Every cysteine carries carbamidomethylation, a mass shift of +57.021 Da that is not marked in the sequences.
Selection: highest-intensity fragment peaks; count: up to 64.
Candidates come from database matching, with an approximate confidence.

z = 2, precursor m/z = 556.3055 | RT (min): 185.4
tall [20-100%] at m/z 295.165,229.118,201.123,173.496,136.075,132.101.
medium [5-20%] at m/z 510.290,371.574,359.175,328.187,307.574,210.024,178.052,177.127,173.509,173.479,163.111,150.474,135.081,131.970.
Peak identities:
132.101 y1 +L
295.165 y2 +Y
229.118 b2 +DI
328.187 b3 +V
201.123 a2
136.075 Imm-Y
Candidates:
1) DIVFAASLYL [probable]
Modified residues: none
Monoisotopic mass: 1110.5961 Da
Precursor mass error: +0.3 ppm
Intensity explained: 49%
Bonds covered: 4 of 9
Measured neutral mass: 1110.596 Da
Order not shown by the fragments: D1-I2, F4-L8

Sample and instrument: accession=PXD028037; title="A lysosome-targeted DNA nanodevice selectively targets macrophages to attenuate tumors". Origin (species): Mus musculus. Digestion was done with trypsin. Measured on Orbitrap Fusion Lumos (HCD).